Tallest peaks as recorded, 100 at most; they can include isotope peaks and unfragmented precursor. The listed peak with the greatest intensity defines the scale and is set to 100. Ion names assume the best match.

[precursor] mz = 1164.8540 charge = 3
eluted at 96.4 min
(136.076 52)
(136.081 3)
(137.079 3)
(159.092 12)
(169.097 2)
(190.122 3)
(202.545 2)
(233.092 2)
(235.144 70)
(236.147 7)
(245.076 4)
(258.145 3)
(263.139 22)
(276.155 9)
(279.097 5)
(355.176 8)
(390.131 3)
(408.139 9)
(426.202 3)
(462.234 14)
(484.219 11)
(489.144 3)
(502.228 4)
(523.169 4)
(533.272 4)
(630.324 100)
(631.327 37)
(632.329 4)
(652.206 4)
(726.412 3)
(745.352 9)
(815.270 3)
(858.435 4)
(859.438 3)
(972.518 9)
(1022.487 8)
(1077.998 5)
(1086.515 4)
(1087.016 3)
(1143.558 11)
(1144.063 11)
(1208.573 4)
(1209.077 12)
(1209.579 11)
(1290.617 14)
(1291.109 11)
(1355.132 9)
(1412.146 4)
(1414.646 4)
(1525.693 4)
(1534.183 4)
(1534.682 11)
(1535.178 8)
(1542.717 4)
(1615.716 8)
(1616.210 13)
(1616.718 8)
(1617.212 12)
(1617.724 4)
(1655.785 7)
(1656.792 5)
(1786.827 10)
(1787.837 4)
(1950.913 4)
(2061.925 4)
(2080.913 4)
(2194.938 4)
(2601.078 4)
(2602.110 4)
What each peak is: 630.324: y5, 235.144: a2, 136.076: immonium Y, 631.327: y5 13C, 263.139: b2, 462.234: y3, 1616.210: y25++ 13C, 159.092: immonium W, 1617.212: y25++ 13C3, 484.219: int(PAWE), 1534.682: y24++ 13C, 408.139: int(YDE), 745.352: y6, 276.155: y2, 355.176: int(PAW), 1022.487: y16++, 1615.716: y25++, 1616.718: y25++ 13C2, 1535.178: y24++ 13C2, 236.147: a2 13C, 1077.998: y17-NH3++, 279.097: int(YD), 858.435: y7, 1208.573: y19++, 632.329: y5 13C2, 533.272: y4, 1534.183: y24++, 1086.515: y17++, 245.076: int(DE), 523.169: int(YDED), 1412.146: y22++, 258.145: y2-H2O, 1087.016: y17++ 13C, 859.438: y7 13C, 137.079: immonium Y 13C, 426.202: b3, 489.144: int(DEDE), 390.131: int(YDE-H2O), 169.097: int(PA)
Candidate peptides:
  YVYDEDEYMIQEEEWDRDLLLDPAWEK | 90%
Molecular formula: C158H222N34O54S; Theoretical neutral mass: 3491.5391 Da; Cleavages seen: 12 of 26; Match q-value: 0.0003

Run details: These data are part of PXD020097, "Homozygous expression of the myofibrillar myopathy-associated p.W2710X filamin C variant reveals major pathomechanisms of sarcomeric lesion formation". The sample comes from Mus musculus. Experimental condition: material: soleus muscle fiber sarcoplasm, laser-microdissected; extract: tryptic digest. Digestion: trypsin. The mass spectrometer was Q Exactive.